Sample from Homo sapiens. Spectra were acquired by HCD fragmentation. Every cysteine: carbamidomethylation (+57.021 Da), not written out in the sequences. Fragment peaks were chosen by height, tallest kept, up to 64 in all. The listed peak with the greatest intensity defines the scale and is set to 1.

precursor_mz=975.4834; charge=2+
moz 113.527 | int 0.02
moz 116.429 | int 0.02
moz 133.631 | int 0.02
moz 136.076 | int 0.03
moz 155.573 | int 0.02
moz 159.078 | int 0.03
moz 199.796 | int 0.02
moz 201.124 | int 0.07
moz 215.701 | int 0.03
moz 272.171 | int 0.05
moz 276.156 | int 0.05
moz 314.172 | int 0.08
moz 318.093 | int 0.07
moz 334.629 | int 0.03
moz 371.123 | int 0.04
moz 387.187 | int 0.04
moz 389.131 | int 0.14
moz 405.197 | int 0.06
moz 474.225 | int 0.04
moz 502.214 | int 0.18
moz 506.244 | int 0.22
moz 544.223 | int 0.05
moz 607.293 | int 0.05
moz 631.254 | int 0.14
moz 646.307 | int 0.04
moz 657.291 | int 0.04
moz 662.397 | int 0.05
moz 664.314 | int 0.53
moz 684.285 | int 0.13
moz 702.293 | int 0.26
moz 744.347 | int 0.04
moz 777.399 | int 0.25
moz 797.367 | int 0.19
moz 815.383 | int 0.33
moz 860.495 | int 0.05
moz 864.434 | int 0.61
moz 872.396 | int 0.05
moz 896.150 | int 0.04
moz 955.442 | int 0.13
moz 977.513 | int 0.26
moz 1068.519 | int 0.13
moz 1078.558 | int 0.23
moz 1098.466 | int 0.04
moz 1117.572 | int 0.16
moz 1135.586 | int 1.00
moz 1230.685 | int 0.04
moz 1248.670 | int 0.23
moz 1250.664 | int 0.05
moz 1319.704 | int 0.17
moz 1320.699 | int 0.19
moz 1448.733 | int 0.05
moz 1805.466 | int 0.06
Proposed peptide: ASDDLEALGTLSLGTTEEK - secure, 99%
Error: +2.3 ppm
Cleavages seen: 15 of 18
Protein match: NCK-interacting protein with SH3 domain (NCKIPSD, Q9NZQ3)
Protein's organism: Homo sapiens
Precursor neutral mass: 1948.952 Da
Order taken from the database: A1-S2, E18-K19
Fragment assignments:
1135.586 → y11
864.434 → y8
664.314 → y6
815.383 → b8
702.293 → b7
977.513 → y9
777.399 → y7
1248.670 → y12
1078.558 → y10
506.244 → y4
797.367 → b8-H2O
1320.699 → y13+i
502.214 → b5
1319.704 → y13
1117.572 → y11-H2O
631.254 → b6
389.131 → b4
684.285 → b7-H2O
1068.519 → b11-H2O
955.442 → b10-H2O
314.172 → int LEA
201.124 → int LS
318.093 → int SDD
405.197 → y3
872.396 → b9
607.293 → y5
1448.733 → y14
276.156 → y2
387.187 → y3-H2O
371.123 → b4-H2O
646.307 → y6-H2O
159.078 → b2